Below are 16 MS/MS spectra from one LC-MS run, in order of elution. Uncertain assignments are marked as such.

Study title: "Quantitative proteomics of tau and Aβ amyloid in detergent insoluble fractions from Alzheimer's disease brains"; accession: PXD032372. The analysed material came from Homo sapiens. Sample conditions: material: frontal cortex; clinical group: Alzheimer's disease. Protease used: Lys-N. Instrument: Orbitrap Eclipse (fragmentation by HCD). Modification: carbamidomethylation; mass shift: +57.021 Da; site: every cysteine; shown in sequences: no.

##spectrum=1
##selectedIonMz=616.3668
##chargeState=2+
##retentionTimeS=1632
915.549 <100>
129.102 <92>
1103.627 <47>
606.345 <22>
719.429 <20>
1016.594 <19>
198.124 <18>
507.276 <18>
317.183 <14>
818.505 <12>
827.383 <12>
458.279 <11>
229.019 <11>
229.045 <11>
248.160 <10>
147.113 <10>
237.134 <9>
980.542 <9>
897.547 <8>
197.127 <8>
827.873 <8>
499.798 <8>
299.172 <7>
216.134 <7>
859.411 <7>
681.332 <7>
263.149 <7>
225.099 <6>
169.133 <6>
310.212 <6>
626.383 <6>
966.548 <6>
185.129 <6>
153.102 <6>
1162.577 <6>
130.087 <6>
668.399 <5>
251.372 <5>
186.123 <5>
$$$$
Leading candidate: KSTPVIVSATTK (secure, 99%)
PTMs: none; Share of listed intensity explained: 79%; Protein's organism: Homo sapiens
Peak identities: 129.102 = y1-H2O | 130.087 = y1-NH3 | 147.113 = y1 | 169.133 = internal-PV-CO | 197.127 = internal-PV | 198.124 = b2-H2O | 216.134 = b2 | 248.160 = y2 | 299.172 = b3-H2O | 310.212 = internal-PVI | 317.183 = b3 | 458.279 = y9 2+ | 499.798 = y10-H2O 2+ | 507.276 = y5 | 606.345 = y6 | 626.383 = b6 | 719.429 = y7 | 818.505 = y8 | 897.547 = y9-H2O | 915.549 = y9 | 1016.594 = y10 | 1103.627 = y11

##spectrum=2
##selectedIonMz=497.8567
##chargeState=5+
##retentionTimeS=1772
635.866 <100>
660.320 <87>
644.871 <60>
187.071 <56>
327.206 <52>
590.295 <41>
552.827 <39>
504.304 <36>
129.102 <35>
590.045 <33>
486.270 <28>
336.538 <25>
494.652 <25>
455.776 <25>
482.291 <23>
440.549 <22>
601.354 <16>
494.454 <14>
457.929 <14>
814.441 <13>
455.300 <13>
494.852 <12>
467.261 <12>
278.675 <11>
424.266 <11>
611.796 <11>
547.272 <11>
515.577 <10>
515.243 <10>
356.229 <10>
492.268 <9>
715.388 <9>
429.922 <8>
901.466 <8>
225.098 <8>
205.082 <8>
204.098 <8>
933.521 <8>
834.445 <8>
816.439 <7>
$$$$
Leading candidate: KTSRALVADSHPESERISMRQS (uncertain, 60%) or something unlisted (uncertain, 40%)
Peak identities: 440.549 = y11 3+ | 494.454 = p-NH3 5+ | 494.652 = p-NH3 5+ 13C | 494.852 = p-NH3 5+ 13C2 | 515.243 = y13 3+ | 515.577 = y13 3+ 13C | 547.272 = y9 2+ | 611.796 = y10 2+ | 660.320 = y11 2+

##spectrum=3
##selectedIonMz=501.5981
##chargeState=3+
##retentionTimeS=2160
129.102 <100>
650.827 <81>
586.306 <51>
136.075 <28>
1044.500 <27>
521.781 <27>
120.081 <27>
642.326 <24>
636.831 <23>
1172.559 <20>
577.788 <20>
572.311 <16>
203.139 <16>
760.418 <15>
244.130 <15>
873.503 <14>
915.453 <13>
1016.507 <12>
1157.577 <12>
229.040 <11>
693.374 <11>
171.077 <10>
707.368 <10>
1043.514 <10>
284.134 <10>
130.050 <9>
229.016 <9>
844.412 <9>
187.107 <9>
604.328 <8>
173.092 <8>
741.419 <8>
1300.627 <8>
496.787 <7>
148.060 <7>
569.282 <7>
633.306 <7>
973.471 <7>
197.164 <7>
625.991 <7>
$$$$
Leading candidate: KQAETSRLQEELA (probable, 90%)
PTMs: none; Share of listed intensity explained: 34%; Protein's organism: Homo sapiens
Peak identities: 120.081 = b2-H2O 2+ | 203.139 = y2 | 521.781 = b9 2+ | 577.788 = b10-NH3 2+ | 586.306 = b10 2+ | 650.827 = b11 2+ | 707.368 = b12 2+ | 1157.577 = y10-H2O

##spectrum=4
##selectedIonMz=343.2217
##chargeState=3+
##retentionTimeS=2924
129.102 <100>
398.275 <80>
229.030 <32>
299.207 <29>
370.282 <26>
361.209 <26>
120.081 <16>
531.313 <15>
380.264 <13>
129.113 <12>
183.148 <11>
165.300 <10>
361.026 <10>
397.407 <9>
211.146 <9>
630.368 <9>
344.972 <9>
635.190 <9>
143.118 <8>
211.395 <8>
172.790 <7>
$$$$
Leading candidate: KGIVVGIKVD (probable, 90%)
PTMs: none; Share of listed intensity explained: 42%; Protein's organism: Homo sapiens
Peak identities: 299.207 = b3 | 361.209 = y3 | 370.282 = a4 | 380.264 = b4-H2O | 398.275 = b4 | 531.313 = y5

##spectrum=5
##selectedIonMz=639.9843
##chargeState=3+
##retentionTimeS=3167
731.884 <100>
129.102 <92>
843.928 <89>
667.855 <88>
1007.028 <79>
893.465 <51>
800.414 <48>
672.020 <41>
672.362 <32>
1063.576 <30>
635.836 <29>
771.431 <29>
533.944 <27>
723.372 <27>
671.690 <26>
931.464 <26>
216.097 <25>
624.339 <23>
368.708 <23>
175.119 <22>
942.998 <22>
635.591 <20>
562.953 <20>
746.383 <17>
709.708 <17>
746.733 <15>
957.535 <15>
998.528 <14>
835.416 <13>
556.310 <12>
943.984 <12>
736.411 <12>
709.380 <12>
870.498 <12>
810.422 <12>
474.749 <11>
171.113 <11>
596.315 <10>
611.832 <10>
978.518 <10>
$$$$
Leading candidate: KASLGSLEGEAEAEASSPKG (uncertain, 60%) or something unlisted (uncertain, 40%)
Peak identities: 746.383 = y8
Likely co-fragmented peptide: KSSQIGAVVSHQSSVIPDREYLR (4+), giving 175.119 = y1 | 672.362 = b7 | 736.411 = y5 | 771.431 = b8 | 870.498 = b9 | 957.535 = b10

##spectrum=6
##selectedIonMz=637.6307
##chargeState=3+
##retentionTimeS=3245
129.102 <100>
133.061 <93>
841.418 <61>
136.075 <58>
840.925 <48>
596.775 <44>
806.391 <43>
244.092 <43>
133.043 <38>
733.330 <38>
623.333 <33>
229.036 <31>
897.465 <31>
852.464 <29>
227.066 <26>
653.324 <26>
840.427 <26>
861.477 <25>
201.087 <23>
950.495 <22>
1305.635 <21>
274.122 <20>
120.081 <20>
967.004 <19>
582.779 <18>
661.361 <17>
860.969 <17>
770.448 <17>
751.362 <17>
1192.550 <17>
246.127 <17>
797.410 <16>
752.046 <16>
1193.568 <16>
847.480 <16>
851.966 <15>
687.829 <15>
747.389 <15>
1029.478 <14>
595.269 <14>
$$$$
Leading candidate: KVDKNDEAEYICIAEN (probable, 90%)
PTMs: only the fixed ones; Share of listed intensity explained: 33%; Protein's organism: Homo sapiens
Peak identities: 133.043 = immonium C(cam) | 133.061 = y1 | 136.075 = immonium Y | 244.092 = y2-H2O | 596.775 = b10 2+ | 653.324 = b11 2+ | 733.330 = b12 2+ | 1029.478 = b9 | 1192.550 = b10 | 1305.635 = b11

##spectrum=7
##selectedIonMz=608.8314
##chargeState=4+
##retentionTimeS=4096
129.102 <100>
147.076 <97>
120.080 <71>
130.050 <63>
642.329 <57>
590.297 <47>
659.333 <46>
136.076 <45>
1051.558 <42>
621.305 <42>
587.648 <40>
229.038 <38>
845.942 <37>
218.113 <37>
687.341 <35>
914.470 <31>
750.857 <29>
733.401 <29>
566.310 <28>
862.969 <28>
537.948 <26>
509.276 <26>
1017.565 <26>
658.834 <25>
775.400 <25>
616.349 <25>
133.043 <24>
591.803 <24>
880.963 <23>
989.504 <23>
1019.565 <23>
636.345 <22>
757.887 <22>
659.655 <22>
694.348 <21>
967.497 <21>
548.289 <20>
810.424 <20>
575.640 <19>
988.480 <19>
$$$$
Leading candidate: KAPRM(+15.99)VLAAAGGVEHQQLLDLAQ (uncertain, 60%) or something unlisted (uncertain, 40%)
Peak identities: 130.050 = y1-NH3 | 147.076 = y1 | 218.113 = y2 | 587.648 = b17 3+ | 775.400 = y15 2+ | 880.963 = b17 2+ | 1051.558 = b20 2+

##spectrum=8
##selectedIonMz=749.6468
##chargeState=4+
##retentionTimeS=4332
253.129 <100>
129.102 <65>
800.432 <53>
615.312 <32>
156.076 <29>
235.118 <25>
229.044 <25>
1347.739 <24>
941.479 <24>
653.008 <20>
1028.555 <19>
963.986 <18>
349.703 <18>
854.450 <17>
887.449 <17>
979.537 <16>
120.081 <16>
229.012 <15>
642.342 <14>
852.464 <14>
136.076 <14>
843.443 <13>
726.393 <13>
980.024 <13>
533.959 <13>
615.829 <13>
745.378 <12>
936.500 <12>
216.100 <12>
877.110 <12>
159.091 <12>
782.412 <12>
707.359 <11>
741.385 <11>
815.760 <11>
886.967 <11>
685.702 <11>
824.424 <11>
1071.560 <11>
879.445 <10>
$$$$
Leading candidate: KISNPWQSPSGTLPALRTSHGEVISVPH (probable, 90%)
PTMs: none; Share of listed intensity explained: 45%; Protein's organism: Homo sapiens
Peak identities: 156.076 = y1 | 159.091 = immonium W | 216.100 = internal-QS | 235.118 = y2-H2O | 253.129 = y2 | 533.959 = y15 3+ | 685.702 = y20 3+ | 726.393 = b6 | 745.378 = p-NH3 4+ | 782.412 = b22 3+ | 800.432 = y15 2+ | 854.450 = b7 | 941.479 = b8 | 979.537 = y19 2+ | 1071.560 = y21 2+

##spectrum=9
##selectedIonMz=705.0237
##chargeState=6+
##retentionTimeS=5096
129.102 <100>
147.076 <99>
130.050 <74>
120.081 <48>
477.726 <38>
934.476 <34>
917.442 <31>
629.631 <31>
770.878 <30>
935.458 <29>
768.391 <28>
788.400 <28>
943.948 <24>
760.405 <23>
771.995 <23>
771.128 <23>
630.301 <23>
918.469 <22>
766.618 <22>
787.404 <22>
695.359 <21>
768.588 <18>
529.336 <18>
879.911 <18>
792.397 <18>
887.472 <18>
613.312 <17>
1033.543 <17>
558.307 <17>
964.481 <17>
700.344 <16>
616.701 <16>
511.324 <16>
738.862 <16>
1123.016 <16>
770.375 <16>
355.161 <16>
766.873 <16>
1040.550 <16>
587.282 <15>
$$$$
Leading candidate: KACVVHGSDLKDMTSEQLDEILKNHTEIVFARTSPQQ (probable, 90%)
PTMs: only the fixed ones; Share of listed intensity explained: 46%; Protein's organism: Homo sapiens
Peak identities: 120.081 = immonium F | 130.050 = y1-NH3 | 147.076 = y1 | 355.161 = y3-NH3 | 477.726 = b9 2+ | 558.307 = b5 | 629.631 = b17 3+ | 695.359 = b6 | 770.375 = y7-NH3 | 787.404 = y7 | 879.911 = b16 2+ | 917.442 = y8-NH3 | 934.476 = y8 | 943.948 = b17 2+ | 1033.543 = y9

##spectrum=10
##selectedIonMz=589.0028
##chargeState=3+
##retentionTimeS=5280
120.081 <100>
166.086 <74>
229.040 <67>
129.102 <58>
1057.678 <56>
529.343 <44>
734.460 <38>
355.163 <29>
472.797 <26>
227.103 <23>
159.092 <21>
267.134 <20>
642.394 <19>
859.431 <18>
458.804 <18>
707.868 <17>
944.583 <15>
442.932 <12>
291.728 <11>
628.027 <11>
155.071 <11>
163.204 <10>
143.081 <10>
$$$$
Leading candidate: KLELLHPIIPEQSTF (probable, 90%)
PTMs: none; Share of listed intensity explained: 63%; Protein's organism: Homo sapiens
Peak identities: 120.081 = immonium F | 166.086 = y1 | 227.103 = internal-PE | 267.134 = y2 | 355.163 = internal-PEQ | 472.797 = b8 2+ | 529.343 = b9 2+ | 642.394 = b11 2+ | 734.460 = b6 | 944.583 = b8 | 1057.678 = b9

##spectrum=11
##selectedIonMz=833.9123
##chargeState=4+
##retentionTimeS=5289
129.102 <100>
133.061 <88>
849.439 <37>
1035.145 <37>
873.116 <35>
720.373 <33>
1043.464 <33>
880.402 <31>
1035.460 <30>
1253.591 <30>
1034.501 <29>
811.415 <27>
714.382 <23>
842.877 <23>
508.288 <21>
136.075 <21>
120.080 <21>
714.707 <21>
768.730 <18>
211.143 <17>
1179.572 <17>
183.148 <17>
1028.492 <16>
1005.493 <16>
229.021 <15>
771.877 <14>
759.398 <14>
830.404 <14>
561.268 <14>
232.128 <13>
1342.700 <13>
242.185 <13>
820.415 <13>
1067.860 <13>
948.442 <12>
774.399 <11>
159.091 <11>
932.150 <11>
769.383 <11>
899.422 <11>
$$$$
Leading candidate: KISPEQHWDFTAEDLKDLGEIGRGAYGSVN (probable, 90%)
PTMs: none; Share of listed intensity explained: 32%; Protein's organism: Homo sapiens
Peak identities: 120.080 = immonium F | 133.061 = y1 | 136.075 = immonium Y | 159.091 = immonium W | 232.128 = y2 | 242.185 = b2 | 561.268 = b9 2+ | 759.398 = y15-H2O 2+ | 820.415 = b7 | 842.877 = b14 2+ | 899.422 = b15 2+ | 1005.493 = b27 3+ | 1034.501 = b28 3+ | 1179.572 = y12

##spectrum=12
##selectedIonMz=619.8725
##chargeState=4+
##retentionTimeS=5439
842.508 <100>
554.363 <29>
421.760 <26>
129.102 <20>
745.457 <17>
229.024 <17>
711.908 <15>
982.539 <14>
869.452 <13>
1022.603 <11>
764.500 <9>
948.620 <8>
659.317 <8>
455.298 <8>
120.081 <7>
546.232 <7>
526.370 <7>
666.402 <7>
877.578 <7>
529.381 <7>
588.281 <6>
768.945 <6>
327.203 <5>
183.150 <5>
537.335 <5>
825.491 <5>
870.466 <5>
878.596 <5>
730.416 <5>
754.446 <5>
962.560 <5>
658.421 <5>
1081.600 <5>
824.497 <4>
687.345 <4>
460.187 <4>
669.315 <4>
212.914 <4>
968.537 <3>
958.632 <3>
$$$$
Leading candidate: KVNIVPLIAKADCLVPSEIRKL (probable, 90%)
PTMs: only the fixed ones; Share of listed intensity explained: 61%; Protein's organism: Homo sapiens
Peak identities: 327.203 = internal-VNI | 421.760 = y7 2+ | 455.298 = b4 | 460.187 = internal-ADCL | 526.370 = a5 | 529.381 = y4 | 537.335 = b5-NH3 | 554.363 = b5 | 658.421 = y5 | 711.908 = b13 2+ | 745.457 = y6 | 764.500 = b7 | 824.497 = y7-H2O | 825.491 = y7-NH3 | 842.508 = y7 | 877.578 = b8 | 948.620 = b9

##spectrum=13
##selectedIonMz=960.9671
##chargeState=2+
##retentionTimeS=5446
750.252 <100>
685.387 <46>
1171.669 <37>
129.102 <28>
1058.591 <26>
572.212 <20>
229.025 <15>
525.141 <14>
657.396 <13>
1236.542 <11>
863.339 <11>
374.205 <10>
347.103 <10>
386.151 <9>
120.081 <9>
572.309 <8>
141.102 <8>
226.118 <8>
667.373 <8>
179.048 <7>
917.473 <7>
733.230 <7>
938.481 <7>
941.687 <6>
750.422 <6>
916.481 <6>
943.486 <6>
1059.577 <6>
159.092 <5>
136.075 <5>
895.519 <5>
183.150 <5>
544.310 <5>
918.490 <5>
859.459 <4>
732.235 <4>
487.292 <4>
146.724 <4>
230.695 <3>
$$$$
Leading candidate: KAGDTVIPLYIPQCGEC (probable, 90%)
PTMs: only the fixed ones; Share of listed intensity explained: 74%; Protein's organism: Homo sapiens
Peak identities: 136.075 = immonium Y | 179.048 = y1 | 226.118 = internal-PQ | 347.103 = y3-H2O | 374.205 = internal-PLY | 386.151 = internal-PQC | 487.292 = internal-IPLY | 525.141 = y4 | 544.310 = a6 | 572.212 = internal-PQCGE | 572.309 = b6 | 657.396 = a7 | 667.373 = b7-H2O | 685.387 = b7 | 732.235 = y6-H2O | 733.230 = y6-NH3 | 750.252 = y6 | 863.339 = y7 | 895.519 = b9 | 1058.591 = b10 | 1171.669 = b11 | 1236.542 = y10

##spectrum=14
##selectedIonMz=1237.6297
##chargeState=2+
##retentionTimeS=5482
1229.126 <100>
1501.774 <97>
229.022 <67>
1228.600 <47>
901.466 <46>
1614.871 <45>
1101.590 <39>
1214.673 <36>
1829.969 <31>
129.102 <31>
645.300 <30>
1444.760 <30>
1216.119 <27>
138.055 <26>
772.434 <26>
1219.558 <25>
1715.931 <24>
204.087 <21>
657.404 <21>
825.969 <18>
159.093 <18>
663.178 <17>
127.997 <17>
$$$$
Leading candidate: KWNTDNTLGTEITVEDQLARGL (probable, 90%)
PTMs: none; Share of listed intensity explained: 65%; Protein's organism: Homo sapiens
Peak identities: 159.093 = immonium W | 645.300 = b5 | 657.404 = y6 | 772.434 = y7 | 901.466 = y8 | 1101.590 = y10 | 1214.673 = y11 | 1229.126 = p-NH3 2+ | 1444.760 = y13 | 1501.774 = y14 | 1614.871 = y15 | 1715.931 = y16 | 1829.969 = y17

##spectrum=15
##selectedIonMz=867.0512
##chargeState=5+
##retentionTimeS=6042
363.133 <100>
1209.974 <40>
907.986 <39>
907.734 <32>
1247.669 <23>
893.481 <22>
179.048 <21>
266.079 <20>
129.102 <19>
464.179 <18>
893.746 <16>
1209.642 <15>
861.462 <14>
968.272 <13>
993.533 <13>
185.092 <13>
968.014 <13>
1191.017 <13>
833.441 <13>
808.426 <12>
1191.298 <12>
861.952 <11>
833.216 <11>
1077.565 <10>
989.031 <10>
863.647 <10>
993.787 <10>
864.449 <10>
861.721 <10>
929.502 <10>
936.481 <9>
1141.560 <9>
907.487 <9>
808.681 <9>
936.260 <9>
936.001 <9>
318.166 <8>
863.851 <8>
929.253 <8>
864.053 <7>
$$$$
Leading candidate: KDISSALRVNPALAELNLRSNELGDVGVHCVLQGLQTPSC (uncertain, 60%) or something unlisted (uncertain, 40%)
Peak identities: 179.048 = y1 | 266.079 = y2 | 363.133 = y3 | 464.179 = y4 | 863.647 = p-NH3 5+ | 863.851 = p-NH3 5+ 13C | 864.053 = p-NH3 5+ 13C2 | 1209.642 = b34 3+ | 1209.974 = b34 3+ 13C

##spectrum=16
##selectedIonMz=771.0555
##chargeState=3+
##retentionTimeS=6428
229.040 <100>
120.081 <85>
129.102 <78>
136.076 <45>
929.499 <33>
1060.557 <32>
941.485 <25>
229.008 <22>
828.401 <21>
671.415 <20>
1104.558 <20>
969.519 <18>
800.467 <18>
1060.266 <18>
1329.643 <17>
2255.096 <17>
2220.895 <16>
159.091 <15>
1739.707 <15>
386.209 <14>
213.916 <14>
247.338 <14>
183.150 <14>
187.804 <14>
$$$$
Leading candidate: KQQWDAAIYFMEEALQARL (probable, 90%)
PTMs: none; Share of listed intensity explained: 46%; Protein's organism: Homo sapiens
Peak identities: 120.081 = b2-H2O 2+ | 136.076 = immonium Y | 159.091 = immonium W | 671.415 = y6 | 800.467 = y7 | 828.401 = b7 | 929.499 = y8 | 941.485 = b8 | 1060.557 = y9 | 1104.558 = b9